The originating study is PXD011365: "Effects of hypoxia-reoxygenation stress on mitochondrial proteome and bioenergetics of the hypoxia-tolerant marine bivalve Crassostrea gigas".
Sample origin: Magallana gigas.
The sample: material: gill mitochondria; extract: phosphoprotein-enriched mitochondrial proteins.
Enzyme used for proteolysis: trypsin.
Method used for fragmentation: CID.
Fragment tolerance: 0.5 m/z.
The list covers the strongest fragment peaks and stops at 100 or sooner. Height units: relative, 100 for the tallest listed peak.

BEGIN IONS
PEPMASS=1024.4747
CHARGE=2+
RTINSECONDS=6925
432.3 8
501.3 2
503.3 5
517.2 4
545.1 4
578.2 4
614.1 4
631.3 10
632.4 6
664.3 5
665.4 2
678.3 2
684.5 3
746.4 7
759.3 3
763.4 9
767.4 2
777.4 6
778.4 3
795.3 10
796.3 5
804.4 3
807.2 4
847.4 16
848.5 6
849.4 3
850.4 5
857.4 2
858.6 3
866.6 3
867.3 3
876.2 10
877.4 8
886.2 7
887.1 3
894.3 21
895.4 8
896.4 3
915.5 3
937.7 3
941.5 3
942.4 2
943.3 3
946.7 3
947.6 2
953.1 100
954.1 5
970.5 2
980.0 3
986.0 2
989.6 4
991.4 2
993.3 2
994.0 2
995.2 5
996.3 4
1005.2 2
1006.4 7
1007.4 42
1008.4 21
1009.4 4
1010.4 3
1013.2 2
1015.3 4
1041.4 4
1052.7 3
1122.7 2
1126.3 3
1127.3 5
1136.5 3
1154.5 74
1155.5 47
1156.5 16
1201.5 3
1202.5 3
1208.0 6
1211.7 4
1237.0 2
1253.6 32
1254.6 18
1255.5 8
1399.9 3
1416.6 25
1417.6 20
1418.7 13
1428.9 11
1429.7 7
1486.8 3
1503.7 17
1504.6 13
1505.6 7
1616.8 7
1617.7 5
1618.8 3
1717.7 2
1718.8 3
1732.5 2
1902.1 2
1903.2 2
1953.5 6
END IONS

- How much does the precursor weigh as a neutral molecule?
  Applying (m/z − 1.00728) × 2 yields 2046.935 Da.

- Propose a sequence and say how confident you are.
  VGC[Carbamidomethyl]DLSYVFC[Carbamidomethyl]TDGAATAIK (high)

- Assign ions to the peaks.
  y4: 432.3
y5: 503.3
a5: 517.2
b5: 545.1
y7: 631.3
y8: 746.4
a7: 767.4
b7-18: 777.4
b7-18 13C: 778.4
b7: 795.3
b7 13C: 796.3
y9: 847.4
y9 13C: 848.5
b8-18: 876.2
b8: 894.3
b8 13C: 895.4
y10: 1007.4
y10 13C: 1008.4
b9: 1041.4
y11-18: 1136.5
y11: 1154.5
y11 13C: 1155.5
b10: 1201.5
y12: 1253.6
y12 13C: 1254.6
y13: 1416.6
b12: 1417.6
b12 13C: 1418.7
y14: 1503.7
y14 13C: 1504.6
b16: 1717.7
b16 13C: 1718.8

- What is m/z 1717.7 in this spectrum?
  Ion: b16. m/z: 1717.7. Corresponds to the first 16 residues (VGCDLSYVFCTDGAAT), charge 1+.

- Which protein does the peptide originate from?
  ATP-dependent (S)-NAD(P)H-hydrate dehydratase (A0A8W8LG65), residues 85 to 103.

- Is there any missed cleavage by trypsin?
  The peptide contains none.